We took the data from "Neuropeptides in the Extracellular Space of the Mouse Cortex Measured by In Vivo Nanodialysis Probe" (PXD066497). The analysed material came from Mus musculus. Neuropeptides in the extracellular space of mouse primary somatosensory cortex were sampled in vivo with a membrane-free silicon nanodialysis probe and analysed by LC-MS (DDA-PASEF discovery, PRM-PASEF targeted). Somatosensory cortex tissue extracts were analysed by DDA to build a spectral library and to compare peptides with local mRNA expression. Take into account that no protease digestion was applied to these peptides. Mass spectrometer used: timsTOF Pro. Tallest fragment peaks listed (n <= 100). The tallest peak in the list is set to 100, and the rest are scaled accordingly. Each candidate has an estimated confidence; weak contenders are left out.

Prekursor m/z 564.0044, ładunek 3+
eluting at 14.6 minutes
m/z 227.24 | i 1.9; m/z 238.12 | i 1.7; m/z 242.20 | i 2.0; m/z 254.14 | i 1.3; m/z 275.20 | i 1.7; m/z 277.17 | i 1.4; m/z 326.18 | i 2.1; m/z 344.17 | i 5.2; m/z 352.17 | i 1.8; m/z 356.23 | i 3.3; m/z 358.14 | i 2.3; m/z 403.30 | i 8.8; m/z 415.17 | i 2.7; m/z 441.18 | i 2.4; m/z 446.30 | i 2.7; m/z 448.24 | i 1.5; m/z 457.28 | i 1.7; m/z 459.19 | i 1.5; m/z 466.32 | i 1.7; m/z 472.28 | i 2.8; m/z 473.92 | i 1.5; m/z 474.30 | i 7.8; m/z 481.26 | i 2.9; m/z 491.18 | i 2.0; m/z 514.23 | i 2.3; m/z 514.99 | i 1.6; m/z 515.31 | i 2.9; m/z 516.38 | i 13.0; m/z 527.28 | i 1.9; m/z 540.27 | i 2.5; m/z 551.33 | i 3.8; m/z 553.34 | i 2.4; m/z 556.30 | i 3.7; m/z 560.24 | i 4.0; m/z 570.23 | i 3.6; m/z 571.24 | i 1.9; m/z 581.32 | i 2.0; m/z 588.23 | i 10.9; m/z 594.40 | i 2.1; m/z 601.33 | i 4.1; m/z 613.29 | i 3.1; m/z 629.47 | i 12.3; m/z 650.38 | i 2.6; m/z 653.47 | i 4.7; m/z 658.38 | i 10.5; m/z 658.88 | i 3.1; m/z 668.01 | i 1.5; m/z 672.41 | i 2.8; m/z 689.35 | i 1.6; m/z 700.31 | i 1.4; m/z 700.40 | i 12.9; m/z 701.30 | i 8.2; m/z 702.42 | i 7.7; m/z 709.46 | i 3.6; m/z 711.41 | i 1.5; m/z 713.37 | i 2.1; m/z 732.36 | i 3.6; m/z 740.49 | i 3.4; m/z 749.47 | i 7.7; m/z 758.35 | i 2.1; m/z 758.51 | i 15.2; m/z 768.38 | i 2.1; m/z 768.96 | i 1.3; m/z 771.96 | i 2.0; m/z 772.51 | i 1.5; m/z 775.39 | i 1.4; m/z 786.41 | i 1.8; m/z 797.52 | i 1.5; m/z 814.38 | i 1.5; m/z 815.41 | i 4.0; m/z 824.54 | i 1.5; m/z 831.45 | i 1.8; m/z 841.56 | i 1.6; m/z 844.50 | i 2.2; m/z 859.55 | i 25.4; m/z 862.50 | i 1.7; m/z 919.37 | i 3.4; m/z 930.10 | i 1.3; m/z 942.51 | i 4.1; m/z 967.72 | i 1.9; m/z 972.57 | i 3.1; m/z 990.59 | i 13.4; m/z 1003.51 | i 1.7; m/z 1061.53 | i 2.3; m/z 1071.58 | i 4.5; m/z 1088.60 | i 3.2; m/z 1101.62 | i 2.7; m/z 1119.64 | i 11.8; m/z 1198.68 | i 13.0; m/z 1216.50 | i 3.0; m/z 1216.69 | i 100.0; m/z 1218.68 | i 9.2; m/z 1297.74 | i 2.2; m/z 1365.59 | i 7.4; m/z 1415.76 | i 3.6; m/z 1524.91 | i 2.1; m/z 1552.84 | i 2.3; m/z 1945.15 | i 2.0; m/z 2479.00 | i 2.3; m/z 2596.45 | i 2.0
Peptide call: FKVVPEMTEILKKK
Confidence: 0.99
Close rivals: none close
Formula: C79H136N18O20S
Precursor mass error: +0.9 ppm
Matched intensity: 58%
Cleavages seen: 12 of 13
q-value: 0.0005
Protein match: Electron transfer flavoprotein subunit alpha, mitochondrial (Etfa, Q99LC5)
Residues: 320-333
Taxon: Mus musculus
Order not fixed by the main ion series: none
Explained peaks: 275.20 y2, 358.14 int PEM, 403.30 y3, 457.28 b4-NH3, 472.28 y12+++, 474.30 b4, 491.18 int EMTE, 516.38 y4, 588.23 int PEMTE, 629.47 y5, 658.38 y11++, 700.40 b6, 740.49 y6-H2O, 758.51 y6, 771.96 y13++, 831.45 b7, 859.55 y7, 972.57 y8-H2O, 990.59 y8, 1061.53 b9, 1101.62 y9-H2O, 1119.64 y9, 1198.68 y10-H2O, 1216.69 y10, 1297.74 y11-H2O, 1524.91 y13-H2O